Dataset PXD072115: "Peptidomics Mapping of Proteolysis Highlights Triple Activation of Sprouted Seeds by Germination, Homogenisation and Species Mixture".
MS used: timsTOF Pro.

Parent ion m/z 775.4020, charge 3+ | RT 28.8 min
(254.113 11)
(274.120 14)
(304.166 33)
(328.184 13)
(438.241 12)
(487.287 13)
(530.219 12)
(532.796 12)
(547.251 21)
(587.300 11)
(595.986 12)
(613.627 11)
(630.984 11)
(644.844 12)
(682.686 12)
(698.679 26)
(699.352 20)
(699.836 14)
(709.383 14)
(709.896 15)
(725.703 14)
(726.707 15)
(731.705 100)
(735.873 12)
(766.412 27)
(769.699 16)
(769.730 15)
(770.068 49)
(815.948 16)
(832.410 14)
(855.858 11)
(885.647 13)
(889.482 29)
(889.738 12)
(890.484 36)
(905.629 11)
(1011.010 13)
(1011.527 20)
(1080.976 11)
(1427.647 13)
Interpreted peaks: {"487.29": "y(4)", "709.38": "y(12) 2+", "766.41": "y(13) 2+ +N", "815.95": "y(14) 2+ +V", "889.48": "y(15) 2+ +F", "1011.01": "y(17) 2+ +NE", "304.17": "b(3) +FGV", "547.25": "b(5) +NE", "699.84": "b(12) 2+", "530.22": "b(5)-NH3", "769.73": "prec-NH3 3+"}
ID: FGVNEFVNPKEHDKPVQQVI (90%)
Chemical formula: C106H162N28O31 | Calculated monoisotopic mass: 2323.1961 Da | Matched intensity: 28% | Backbone bonds with an ion: 7 of 19 | Neutral mass: 2323.184 Da | Peptide ends: one end was not made by the enzyme | Order not fixed by the main ion series: F1-V3, N4-E5, P9-H12, D13-V16, Q17-I20